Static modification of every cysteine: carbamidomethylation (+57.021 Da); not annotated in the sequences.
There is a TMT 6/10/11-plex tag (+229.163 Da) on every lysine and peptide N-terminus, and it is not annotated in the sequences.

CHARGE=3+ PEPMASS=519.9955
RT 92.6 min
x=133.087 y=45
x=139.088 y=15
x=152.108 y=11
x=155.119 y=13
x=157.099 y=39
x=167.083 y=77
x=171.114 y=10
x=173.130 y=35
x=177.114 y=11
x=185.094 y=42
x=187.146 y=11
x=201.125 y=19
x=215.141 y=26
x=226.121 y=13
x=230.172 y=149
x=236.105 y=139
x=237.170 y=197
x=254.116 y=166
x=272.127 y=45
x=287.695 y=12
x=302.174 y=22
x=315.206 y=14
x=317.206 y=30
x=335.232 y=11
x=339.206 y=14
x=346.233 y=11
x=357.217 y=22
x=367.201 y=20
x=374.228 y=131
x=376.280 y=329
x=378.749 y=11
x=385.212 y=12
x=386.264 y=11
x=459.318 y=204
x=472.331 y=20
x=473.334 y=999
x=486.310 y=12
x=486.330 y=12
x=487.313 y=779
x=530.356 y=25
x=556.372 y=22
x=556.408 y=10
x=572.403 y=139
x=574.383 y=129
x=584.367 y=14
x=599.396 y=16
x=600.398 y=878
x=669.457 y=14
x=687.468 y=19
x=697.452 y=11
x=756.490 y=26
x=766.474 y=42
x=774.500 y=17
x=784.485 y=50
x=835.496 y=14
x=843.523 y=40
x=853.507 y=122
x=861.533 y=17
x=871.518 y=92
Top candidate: SGLIPSSLTPK [high, 99%]
Modifications: only the fixed ones | Calculated mass: 1556.9543 Da | Matched intensity: 92% | Bonds covered: 10 of 10 | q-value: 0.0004 | Protein match: Penicillin-binding protein 1A (Dhaf_0235, B8G0N4) | Position in protein: 676-686 | Taxon: Desulfitobacterium hafniense
Identified fragments:
y1: 376.280
y2: 473.334
y2(2+): 237.170
y3: 574.383
y3(2+): 287.695
y4: 687.468
y5: 774.500
y6: 861.533
b1: 317.206
b2: 374.228
b3: 487.313
b4: 600.398
b5: 697.452
b6: 784.485
b7: 871.518
y3-18: 556.372
y4-18: 669.457
y4-18(2+): 335.232
y5-18: 756.490
y5-18(2+): 378.749
y6-18: 843.523
y9-17(2+): 584.367
b6-18: 766.474
b7-18: 853.507
a2: 346.233
a3: 459.318
a4: 572.403
int. PS-28: 157.099
int. PS-18: 167.083
int. GL: 171.114
int. SL-28: 173.130
int. PS: 185.094
int. LT-28: 187.146
int. SL: 201.125
int. LT: 215.141
int. PSS-18: 254.116
int. PSS: 272.127
int. SLT: 302.174
int. IPSS: 385.212
whole tag: 230.172

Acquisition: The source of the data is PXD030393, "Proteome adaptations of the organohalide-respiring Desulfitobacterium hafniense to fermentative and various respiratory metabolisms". Sample: Desulfitobacterium hafniense DCB-2. Sample conditions: strain: DCB-2; material: cells; extract: OFF-Gel peptide fraction; fraction: 12. Digestion was done with trypsin. Measured on Orbitrap Fusion Lumos (HCD).